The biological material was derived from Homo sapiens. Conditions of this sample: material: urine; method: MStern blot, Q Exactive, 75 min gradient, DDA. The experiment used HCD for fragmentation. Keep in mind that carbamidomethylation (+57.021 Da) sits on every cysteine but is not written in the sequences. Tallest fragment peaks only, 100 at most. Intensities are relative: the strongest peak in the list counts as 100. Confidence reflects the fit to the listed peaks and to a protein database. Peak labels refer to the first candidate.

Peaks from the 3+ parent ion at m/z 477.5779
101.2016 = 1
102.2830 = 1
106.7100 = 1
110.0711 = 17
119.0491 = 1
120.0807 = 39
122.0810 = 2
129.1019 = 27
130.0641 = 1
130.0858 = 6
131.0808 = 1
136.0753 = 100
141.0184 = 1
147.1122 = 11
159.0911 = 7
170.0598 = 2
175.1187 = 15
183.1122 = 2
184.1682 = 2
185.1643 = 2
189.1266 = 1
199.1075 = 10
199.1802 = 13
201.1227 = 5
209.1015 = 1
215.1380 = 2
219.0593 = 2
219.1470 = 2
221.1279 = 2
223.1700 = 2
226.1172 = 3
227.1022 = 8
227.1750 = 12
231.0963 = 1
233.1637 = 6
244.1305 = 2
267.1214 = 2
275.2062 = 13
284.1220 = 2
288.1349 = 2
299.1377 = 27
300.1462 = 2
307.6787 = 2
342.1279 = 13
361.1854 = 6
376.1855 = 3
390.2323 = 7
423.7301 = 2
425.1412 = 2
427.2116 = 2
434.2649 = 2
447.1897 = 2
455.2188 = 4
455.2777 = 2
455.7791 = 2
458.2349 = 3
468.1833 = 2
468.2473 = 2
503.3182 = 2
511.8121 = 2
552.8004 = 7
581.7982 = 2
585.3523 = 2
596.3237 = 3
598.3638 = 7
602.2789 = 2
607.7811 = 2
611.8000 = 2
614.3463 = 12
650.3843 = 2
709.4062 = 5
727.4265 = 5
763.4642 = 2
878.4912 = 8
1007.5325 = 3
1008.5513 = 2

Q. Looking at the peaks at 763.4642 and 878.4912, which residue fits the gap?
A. The spacing of 115.0270 matches aspartate (D), whose residue mass is 115.0269.

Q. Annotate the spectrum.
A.
m/z 147.1122: y1
m/z 275.2062: y2
m/z 390.2323: y3
m/z 503.3182: y4
m/z 650.3843: y5
m/z 763.4642: y6
m/z 878.4912: y7
m/z 1007.5325: y8
m/z 552.8004: y9++
m/z 129.1019: y1-H2O
m/z 130.0858: y1-NH3
m/z 299.1377: a2
m/z 199.1075: int PE-CO
m/z 227.1022: int PE
m/z 342.1279: int PED
m/z 376.1855: int DLF
m/z 602.2789: int PEDLF
m/z 120.0807: immonium F
m/z 136.0753: immonium Y

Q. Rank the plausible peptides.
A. YYPEDLFIDKK - confident